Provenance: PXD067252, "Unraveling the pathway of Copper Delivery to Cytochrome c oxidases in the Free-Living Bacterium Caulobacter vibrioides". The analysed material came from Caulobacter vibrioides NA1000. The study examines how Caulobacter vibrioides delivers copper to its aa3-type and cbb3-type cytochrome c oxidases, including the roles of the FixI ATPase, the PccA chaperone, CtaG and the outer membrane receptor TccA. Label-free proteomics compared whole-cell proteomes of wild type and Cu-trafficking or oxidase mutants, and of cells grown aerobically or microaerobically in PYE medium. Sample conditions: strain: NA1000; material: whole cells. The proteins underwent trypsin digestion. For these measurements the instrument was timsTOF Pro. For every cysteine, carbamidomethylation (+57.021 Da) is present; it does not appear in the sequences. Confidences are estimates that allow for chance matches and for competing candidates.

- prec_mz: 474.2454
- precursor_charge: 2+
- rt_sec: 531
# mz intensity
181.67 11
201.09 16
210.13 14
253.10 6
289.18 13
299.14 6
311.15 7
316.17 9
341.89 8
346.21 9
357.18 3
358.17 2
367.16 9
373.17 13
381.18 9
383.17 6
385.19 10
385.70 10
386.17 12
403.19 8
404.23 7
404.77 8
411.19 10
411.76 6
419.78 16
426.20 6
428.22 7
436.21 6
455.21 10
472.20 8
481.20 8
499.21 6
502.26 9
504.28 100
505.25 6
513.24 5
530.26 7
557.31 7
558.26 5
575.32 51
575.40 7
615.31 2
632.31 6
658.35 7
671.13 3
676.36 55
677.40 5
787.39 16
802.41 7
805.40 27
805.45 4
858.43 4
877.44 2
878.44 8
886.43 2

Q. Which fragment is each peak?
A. 289.18 -> y3, 346.21 -> y4, 504.28 -> y6, 575.32 -> y7, 676.36 -> y8, 805.40 -> y9, 373.17 -> b4, 557.31 -> y7-H2O, 658.35 -> y8-H2O, 787.39 -> y9-H2O, 858.43 -> y10-H2O, 426.20 -> b5-H2O, 201.09 -> int. AE, 403.19 -> int. ETAT

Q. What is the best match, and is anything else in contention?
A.
#1 AAETATGGAAK	99%